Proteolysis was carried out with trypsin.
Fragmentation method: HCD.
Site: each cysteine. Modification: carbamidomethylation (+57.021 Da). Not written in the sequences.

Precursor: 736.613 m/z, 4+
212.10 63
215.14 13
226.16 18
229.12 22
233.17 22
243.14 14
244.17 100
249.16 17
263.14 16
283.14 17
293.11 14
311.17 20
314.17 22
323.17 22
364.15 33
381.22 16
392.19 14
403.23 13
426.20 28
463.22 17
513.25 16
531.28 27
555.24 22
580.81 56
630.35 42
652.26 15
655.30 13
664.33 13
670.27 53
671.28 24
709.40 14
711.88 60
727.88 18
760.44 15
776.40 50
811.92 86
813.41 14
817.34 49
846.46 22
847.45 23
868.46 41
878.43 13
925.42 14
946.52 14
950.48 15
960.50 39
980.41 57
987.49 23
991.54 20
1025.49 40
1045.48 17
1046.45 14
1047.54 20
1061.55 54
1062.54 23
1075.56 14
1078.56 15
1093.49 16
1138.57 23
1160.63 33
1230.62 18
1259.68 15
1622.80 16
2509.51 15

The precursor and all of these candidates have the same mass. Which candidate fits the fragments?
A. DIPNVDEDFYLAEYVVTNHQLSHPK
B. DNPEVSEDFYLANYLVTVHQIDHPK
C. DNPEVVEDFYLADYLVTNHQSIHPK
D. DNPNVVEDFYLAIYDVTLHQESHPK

DIPNVDEDFYLAEYVVTNHQLSHPK, listed as A. b and y ions that find a matching peak: 16 for A, 3 for B, 14 for C and 2 for D.

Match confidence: very strong, 99%
Peak annotations: 244.17 [y2+ +PK]; 381.22 [y3+ +H]; 709.40 [y6+ +QLS]; 846.46 [y7+ +H]; 960.50 [y8+ +N]; 1061.55 [y9+ +T]; 531.28 [y9++]; 1160.63 [y10+ +V]; 580.81 [y10++]; 1259.68 [y11+ +V]; 630.35 [y11++]; 711.88 [y12++ +Y]; 776.40 [y13++ +E]; 811.92 [y14++ +A]; 868.46 [y15++ +L]; 229.12 [b2+ +DI]; 226.16 [y2-H2O+]; 212.10 [int PN]; 263.14 [int YV]; 293.11 [int EY]; 311.17 [int PNV]; 314.17 [int LAE]; 364.15 [int AEY]; 463.22 [int AEYV]; 555.24 [int PNVDE]; 670.27 [int PNVDED]